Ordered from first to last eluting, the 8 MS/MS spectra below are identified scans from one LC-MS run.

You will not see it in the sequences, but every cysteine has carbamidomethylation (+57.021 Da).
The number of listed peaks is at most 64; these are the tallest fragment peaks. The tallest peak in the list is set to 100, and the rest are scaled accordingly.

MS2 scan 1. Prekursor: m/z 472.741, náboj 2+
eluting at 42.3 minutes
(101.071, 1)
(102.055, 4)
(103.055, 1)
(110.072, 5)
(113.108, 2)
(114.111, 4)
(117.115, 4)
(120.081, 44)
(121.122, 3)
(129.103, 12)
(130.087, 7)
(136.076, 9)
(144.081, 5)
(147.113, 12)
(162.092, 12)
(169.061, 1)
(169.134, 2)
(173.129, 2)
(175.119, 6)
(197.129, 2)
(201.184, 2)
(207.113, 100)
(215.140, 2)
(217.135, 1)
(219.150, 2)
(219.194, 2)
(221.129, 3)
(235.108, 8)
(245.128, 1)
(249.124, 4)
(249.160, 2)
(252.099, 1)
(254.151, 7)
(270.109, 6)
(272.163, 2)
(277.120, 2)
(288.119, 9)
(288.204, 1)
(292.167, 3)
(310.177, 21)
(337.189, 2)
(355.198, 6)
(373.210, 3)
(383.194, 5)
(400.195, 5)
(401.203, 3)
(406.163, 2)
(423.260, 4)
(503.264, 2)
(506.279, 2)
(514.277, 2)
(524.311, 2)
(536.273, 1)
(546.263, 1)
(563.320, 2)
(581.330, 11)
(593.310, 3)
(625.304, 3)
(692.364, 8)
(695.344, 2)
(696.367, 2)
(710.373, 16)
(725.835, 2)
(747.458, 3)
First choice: SFEGTLYK (confidence 99%)
Modifications: none
Taxon: Homo sapiens
Measured neutral mass: 943.467 Da
Fragment annotation:
m/z 147.113: y1+
m/z 310.177: y2+
m/z 423.260: y3+
m/z 524.311: y4+
m/z 581.330: y5+
m/z 710.373: y6+
m/z 235.108: b2+
m/z 129.103: y1-H2O+
m/z 130.087: y1-NH3+
m/z 292.167: y2-H2O+
m/z 563.320: y5-H2O+
m/z 692.364: y6-H2O+
m/z 207.113: a2+
m/z 197.129: int. TL-H2O
m/z 215.140: int. TL
m/z 249.124: int. FE-CO
m/z 254.151: int. GTL-H2O
m/z 270.109: int. EGT-H2O
m/z 272.163: int. GTL
m/z 277.120: int. FE
m/z 288.119: int. EGT
m/z 401.203: int. EGTL
m/z 102.055: imm(E)
m/z 120.081: imm(F)
m/z 136.076: imm(Y)

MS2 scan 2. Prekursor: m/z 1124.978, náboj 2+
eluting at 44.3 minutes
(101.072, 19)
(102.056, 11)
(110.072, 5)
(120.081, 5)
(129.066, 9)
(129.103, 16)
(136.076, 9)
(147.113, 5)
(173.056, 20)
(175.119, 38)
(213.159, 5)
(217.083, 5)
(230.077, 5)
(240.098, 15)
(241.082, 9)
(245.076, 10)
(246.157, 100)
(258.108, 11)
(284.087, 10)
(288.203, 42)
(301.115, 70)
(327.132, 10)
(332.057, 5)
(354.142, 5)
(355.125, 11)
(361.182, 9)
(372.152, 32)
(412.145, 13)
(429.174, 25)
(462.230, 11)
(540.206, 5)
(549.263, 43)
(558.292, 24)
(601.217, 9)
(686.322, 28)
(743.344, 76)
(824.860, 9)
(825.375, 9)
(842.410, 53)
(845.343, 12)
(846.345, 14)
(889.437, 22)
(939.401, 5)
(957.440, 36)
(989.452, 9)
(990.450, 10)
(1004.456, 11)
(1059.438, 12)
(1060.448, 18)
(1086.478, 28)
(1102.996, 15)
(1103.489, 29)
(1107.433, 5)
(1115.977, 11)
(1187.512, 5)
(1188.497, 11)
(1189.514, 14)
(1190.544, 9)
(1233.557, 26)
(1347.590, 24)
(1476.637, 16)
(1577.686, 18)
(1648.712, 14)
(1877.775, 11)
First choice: (+43.01)-EQAGGDATENFEDVGHSTDAR (confidence 90%)
Modifications: carbamylation on the N-terminus
Taxon: Homo sapiens
Measured neutral mass: 2247.941 Da
Fragment annotation:
m/z 175.119: y1+
m/z 246.157: y2+
m/z 361.182: y3+
m/z 462.230: y4+
m/z 549.263: y5+
m/z 686.322: y6+
m/z 743.344: y7+
m/z 842.410: y8+
m/z 957.440: y9+
m/z 1086.478: y10+
m/z 1233.557: y11+
m/z 1347.590: y12+
m/z 1476.637: y13+
m/z 1577.686: y14+
m/z 1648.712: y15+
m/z 824.860: y15++
m/z 1877.775: y18+
m/z 939.401: y18++
m/z 173.056: b1+
m/z 301.115: b2+
m/z 372.152: b3+
m/z 429.174: b4+
m/z 601.217: b6+
m/z 284.087: b2-NH3+
m/z 354.142: b3-H2O+
m/z 355.125: b3-NH3+
m/z 412.145: b4-NH3+
m/z 1115.977: prec-H2O++
m/z 129.066: int. AG
m/z 217.083: int. TD
m/z 230.077: int. GGD
m/z 245.076: int. ED
m/z 101.072: imm(Q)
m/z 102.056: imm(E)
m/z 110.072: imm(H)
m/z 120.081: imm(F)

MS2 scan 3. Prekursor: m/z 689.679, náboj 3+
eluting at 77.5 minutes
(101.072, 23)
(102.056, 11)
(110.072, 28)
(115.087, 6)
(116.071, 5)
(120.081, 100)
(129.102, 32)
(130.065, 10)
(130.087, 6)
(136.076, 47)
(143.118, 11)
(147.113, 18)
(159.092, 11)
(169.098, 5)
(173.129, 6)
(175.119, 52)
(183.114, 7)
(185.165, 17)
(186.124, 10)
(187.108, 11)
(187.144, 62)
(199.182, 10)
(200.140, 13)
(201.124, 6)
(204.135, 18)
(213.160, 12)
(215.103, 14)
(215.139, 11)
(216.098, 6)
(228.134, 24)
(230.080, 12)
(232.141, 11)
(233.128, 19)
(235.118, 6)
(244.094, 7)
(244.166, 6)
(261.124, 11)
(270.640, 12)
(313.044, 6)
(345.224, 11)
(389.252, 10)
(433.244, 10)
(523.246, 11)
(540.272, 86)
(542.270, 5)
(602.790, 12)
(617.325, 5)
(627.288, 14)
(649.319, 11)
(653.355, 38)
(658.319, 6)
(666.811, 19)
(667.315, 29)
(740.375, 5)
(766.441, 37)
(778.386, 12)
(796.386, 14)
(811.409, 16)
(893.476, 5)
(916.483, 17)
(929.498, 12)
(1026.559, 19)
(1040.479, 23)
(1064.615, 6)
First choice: FDVHQLANDPYLLPHMR as its M+1 isotope (confidence 90%)
Modifications: none
Taxon: Homo sapiens
Measured neutral mass: 2066.015 Da (M+1 peak)
Fragment annotation:
m/z 175.119: y1+
m/z 540.272: y4+
m/z 270.640: y4++
m/z 653.355: y5+
m/z 766.441: y6+
m/z 929.498: y7+
m/z 1026.559: y8+
m/z 627.288: b5+
m/z 740.375: b6+
m/z 811.409: b7+
m/z 1040.479: b9+
m/z 523.246: y4-NH3+
m/z 893.476: y15-H2O++
m/z 187.108: int. DV-CO
m/z 215.103: int. DV
m/z 233.128: int. PY-CO
m/z 235.118: int. PH
m/z 261.124: int. PY
m/z 101.072: imm(Q)
m/z 110.072: imm(H)
m/z 120.081: imm(F)
m/z 136.076: imm(Y)

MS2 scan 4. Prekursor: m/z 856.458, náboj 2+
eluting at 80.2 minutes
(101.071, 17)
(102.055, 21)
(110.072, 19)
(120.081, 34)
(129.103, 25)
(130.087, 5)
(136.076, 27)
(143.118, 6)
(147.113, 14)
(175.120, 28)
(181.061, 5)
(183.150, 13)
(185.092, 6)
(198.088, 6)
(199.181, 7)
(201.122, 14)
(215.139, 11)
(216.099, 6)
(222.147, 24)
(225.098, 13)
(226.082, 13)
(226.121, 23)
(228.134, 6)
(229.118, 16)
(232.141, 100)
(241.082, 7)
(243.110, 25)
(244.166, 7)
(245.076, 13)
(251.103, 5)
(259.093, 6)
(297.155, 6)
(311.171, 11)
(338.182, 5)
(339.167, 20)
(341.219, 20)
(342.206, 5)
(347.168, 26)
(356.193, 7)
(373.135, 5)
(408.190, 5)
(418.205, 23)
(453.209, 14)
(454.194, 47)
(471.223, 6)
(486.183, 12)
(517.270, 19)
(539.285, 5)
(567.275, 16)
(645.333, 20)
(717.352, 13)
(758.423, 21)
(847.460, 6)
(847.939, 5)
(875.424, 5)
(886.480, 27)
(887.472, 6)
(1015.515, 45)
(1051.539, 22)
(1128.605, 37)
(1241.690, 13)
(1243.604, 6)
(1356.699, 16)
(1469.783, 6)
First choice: QNLDLLEQLQVAN(+0.98)GR (confidence 90%)
Modifications: deamidation on N13
Taxon: Homo sapiens
Measured neutral mass: 1710.901 Da
Fragment annotation:
m/z 175.120: y1+
m/z 232.141: y2+
m/z 347.168: y3+
m/z 418.205: y4+
m/z 517.270: y5+
m/z 645.333: y6+
m/z 758.423: y7+
m/z 886.480: y8+
m/z 1015.515: y9+
m/z 1128.605: y10+
m/z 1241.690: y11+
m/z 1356.699: y12+
m/z 1469.783: y13+
m/z 243.110: b2+
m/z 356.193: b3+
m/z 471.223: b4+
m/z 225.098: b2-H2O+
m/z 226.082: b2-NH3+
m/z 338.182: b3-H2O+
m/z 339.167: b3-NH3+
m/z 453.209: b4-H2O+
m/z 454.194: b4-NH3+
m/z 567.275: b5-NH3+
m/z 101.071: a1+
m/z 847.460: prec-H2O++
m/z 847.939: prec-NH3++
m/z 201.122: int. LD-CO
m/z 228.134: int. NL
m/z 229.118: int. LD
m/z 341.219: int. LQV
m/z 342.206: int. LDL
m/z 102.055: imm(E)

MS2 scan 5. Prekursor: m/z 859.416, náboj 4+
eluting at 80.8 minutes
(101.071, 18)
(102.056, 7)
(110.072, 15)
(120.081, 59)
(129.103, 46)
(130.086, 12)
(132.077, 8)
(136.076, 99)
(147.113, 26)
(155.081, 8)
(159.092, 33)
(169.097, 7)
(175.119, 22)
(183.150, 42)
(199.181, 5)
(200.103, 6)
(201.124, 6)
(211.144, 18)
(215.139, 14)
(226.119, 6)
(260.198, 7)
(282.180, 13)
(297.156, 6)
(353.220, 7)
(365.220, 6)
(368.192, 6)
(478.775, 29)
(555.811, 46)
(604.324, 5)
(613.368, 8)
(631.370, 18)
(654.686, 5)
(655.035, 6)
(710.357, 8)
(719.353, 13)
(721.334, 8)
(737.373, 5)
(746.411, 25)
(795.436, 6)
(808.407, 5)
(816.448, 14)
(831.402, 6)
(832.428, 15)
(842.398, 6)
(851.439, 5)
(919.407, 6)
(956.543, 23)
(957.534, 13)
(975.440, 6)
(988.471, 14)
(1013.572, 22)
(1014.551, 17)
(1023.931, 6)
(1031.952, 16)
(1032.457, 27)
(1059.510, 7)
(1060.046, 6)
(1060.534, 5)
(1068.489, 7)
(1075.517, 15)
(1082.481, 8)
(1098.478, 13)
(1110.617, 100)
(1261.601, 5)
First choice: KYVGFDSWDKYQMGDQNVYPGPIDNSGLLK (confidence 90%)
Modifications: none
Taxon: Homo sapiens
Measured neutral mass: 3433.635 Da
Fragment annotation:
m/z 147.113: y1+
m/z 260.198: y2+
m/z 631.370: y6+
m/z 746.411: y7+
m/z 956.543: y9+
m/z 478.775: y9++
m/z 1013.572: y10+
m/z 1110.617: y11+
m/z 555.811: y11++
m/z 710.357: b6+
m/z 1098.478: b9+
m/z 1031.952: b17++
m/z 721.334: b18+++
m/z 129.103: y1-H2O+
m/z 130.086: y1-NH3+
m/z 613.368: y6-H2O+
m/z 155.081: int. PG
m/z 183.150: int. PI-CO
m/z 211.144: int. PI
m/z 365.220: int. PGPI
m/z 101.071: imm(Q)
m/z 120.081: imm(F)
m/z 136.076: imm(Y)
m/z 159.092: imm(W)
m/z 1032.457: b17++ iso1

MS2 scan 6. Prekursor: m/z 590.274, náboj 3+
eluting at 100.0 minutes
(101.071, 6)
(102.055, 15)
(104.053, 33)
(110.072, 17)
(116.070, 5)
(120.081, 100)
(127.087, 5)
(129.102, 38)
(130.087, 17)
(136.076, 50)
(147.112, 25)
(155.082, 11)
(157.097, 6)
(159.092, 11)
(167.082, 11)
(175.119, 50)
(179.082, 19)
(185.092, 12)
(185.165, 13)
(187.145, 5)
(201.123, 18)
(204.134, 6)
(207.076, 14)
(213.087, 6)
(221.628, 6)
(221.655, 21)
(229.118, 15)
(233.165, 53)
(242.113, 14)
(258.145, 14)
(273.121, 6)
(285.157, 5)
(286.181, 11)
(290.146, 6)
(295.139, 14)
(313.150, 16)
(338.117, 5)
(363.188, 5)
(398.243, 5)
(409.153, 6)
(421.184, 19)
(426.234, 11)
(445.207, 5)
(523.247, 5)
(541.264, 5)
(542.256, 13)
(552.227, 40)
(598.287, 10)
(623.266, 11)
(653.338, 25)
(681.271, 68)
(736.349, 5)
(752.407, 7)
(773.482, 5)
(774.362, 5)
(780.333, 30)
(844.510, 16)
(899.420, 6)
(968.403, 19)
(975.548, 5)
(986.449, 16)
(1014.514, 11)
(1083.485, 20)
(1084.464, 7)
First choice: FIPGSALN(+0.98)GMVEMMDR (confidence 90%)
Modifications: deamidation on N8
Taxon: Homo sapiens
Measured neutral mass: 1767.800 Da
Fragment annotation:
m/z 175.119: y1+
m/z 290.146: y2+
m/z 421.184: y3+
m/z 552.227: y4+
m/z 681.271: y5+
m/z 780.333: y6+
m/z 968.403: y8+
m/z 273.121: y2-NH3+
m/z 233.165: a2+
m/z 242.113: int. PGS
m/z 313.150: int. PGSA
m/z 426.234: int. PGSAL
m/z 541.264: int. PGSALN(+0.98)
m/z 102.055: imm(E)
m/z 104.053: imm(M)
m/z 120.081: imm(F)

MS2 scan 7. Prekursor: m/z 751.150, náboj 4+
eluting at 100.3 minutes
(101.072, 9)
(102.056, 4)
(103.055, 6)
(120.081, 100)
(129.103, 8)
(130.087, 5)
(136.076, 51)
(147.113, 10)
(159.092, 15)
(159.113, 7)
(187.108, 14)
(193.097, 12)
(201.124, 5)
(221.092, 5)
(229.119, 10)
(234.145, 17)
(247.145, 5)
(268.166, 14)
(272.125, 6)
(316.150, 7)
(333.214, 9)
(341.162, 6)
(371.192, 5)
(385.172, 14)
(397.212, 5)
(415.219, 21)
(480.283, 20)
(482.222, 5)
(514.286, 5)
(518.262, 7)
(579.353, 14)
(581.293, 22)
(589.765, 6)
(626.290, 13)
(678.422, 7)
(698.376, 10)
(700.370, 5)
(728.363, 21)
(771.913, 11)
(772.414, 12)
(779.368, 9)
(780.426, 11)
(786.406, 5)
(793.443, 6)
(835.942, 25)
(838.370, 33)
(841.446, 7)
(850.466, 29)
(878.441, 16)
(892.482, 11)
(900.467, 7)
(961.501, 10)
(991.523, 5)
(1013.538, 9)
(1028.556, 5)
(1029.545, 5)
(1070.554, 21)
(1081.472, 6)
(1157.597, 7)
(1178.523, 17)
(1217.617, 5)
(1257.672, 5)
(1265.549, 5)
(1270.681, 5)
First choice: VSVEVEKPREELFQLFGYGDVVFVSK as its M+1 isotope (confidence 90%)
Modifications: none
Taxon: Homo sapiens
Measured neutral mass: 3000.571 Da (M+1 peak)
Fragment annotation:
m/z 147.113: y1+
m/z 234.145: y2+
m/z 333.214: y3+
m/z 480.283: y4+
m/z 579.353: y5+
m/z 678.422: y6+
m/z 793.443: y7+
m/z 850.466: y8+
m/z 1013.538: y9+
m/z 1070.554: y10+
m/z 1217.617: y11+
m/z 187.108: b2+
m/z 415.219: b4+
m/z 514.286: b5+
m/z 698.376: b12++
m/z 771.913: b13++
m/z 835.942: b14++
m/z 892.482: b15++
m/z 129.103: y1-H2O+
m/z 130.087: y1-NH3+
m/z 268.166: b3-H2O+
m/z 397.212: b4-H2O+
m/z 159.113: a2+
m/z 193.097: int. GY-CO
m/z 201.124: int. VE-CO
m/z 221.092: int. GY
m/z 229.119: int. VE
m/z 247.145: int. VF
m/z 272.125: int. GDV
m/z 316.150: int. SVE
m/z 371.192: int. GDVV
m/z 518.262: int. ELFQ
m/z 101.072: imm(Q)
m/z 102.056: imm(E)
m/z 120.081: imm(F)
m/z 136.076: imm(Y)
m/z 772.414: b13++ iso1

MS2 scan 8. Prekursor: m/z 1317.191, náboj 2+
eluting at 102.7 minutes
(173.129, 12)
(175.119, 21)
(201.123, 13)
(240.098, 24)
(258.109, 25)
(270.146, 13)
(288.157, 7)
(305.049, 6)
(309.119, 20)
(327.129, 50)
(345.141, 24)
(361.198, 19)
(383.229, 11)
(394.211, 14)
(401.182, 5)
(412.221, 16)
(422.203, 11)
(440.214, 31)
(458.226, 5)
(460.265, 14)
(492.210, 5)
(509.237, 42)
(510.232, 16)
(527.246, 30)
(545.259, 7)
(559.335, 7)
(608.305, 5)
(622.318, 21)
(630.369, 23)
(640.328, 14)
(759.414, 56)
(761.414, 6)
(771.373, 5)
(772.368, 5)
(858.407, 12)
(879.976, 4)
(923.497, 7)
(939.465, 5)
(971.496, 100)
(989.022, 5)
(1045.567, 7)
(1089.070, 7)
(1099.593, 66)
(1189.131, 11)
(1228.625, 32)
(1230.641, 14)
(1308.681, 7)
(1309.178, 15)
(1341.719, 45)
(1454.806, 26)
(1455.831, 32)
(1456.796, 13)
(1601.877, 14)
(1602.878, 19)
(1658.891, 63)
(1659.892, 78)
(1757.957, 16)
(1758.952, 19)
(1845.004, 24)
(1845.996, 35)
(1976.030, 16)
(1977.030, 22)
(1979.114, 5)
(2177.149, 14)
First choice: EQSISLMSVGFLLEKPDEAVVWR (confidence 99%)
Modifications: none
Taxon: Homo sapiens
Measured neutral mass: 2632.367 Da
Fragment annotation:
m/z 175.119: y1+
m/z 361.198: y2+
m/z 460.265: y3+
m/z 559.335: y4+
m/z 630.369: y5+
m/z 759.414: y6+
m/z 971.496: y8+
m/z 1099.593: y9+
m/z 1228.625: y10+
m/z 1341.719: y11+
m/z 1454.806: y12+
m/z 1601.877: y13+
m/z 1658.891: y14+
m/z 1757.957: y15+
m/z 1845.004: y16+
m/z 1976.030: y17+
m/z 258.109: b2+
m/z 345.141: b3+
m/z 458.226: b4+
m/z 545.259: b5+
m/z 240.098: b2-H2O+
m/z 327.129: b3-H2O+
m/z 440.214: b4-H2O+
m/z 527.246: b5-H2O+
m/z 640.328: b6-H2O+
m/z 771.373: b7-H2O+
m/z 858.407: b8-H2O+
m/z 1308.681: prec-NH3++
m/z 173.129: int. SI-CO
m/z 201.123: int. SI
m/z 270.146: int. SIS-H2O
m/z 288.157: int. SIS
m/z 1309.178: prec-NH3++ iso1
m/z 1602.878: y13+ iso1
m/z 1659.892: y14+ iso1
m/z 1758.952: y15+ iso1
m/z 1845.996: y16+ iso1
m/z 1977.030: y17+ iso1

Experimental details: Derived from Homo sapiens. Conditions of this sample: material: kidney tissue; method: LC-MS/MS, Q Exactive HF. For digestion, trypsin was used. Peptides were fragmented with HCD.